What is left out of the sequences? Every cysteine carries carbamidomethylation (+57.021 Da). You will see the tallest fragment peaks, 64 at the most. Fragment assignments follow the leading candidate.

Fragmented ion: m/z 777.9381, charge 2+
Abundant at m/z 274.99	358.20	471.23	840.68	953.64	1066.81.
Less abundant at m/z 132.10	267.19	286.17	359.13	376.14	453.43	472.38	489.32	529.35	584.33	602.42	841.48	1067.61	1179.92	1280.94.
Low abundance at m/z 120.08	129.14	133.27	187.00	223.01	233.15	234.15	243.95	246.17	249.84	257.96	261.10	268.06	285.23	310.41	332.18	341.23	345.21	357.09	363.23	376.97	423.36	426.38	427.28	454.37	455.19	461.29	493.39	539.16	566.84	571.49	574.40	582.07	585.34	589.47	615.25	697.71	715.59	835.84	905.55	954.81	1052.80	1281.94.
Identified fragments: 246.17: y2 +AR | 345.21: y3 +V | 529.35: y5 +AL | 840.68: y8 +PVD | 953.64: y9 +L | 1066.81: y10 +I | 1179.92: y11 +I | 1280.94: y12 +T | 274.99: b2 +NC | 376.14: b3 +T | 489.32: b4 +I | 602.42: b5 +I | 715.59: b6 +L | 358.20: b3-H2O | 471.23: b4-H2O | 584.33: b5-H2O | 461.29: a4 | 574.40: a5 | 376.97: b3 13C | 841.48: y8 13C | 954.81: y9 13C | 1281.94: y12 13C
Interpretation: NCTIILPVDALVAR, probability 99%
Molecular formula: C68H119N19O20S
Theoretical neutral mass: 1553.8599 Da
Explained intensity: 67%
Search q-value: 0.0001
Protein: Phosphoglycerate kinase (pgk, A9W5A7)

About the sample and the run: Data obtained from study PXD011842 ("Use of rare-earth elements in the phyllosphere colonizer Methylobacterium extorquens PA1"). The sample material stems from Methylorubrum extorquens PA1. Experimental condition: strain: PA1; material: bacterial cells. Peptides were generated by digestion with trypsin. Fragmentation: HCD; instrument: Orbitrap Fusion. Fragment m/z values are accurate only to about 0.5.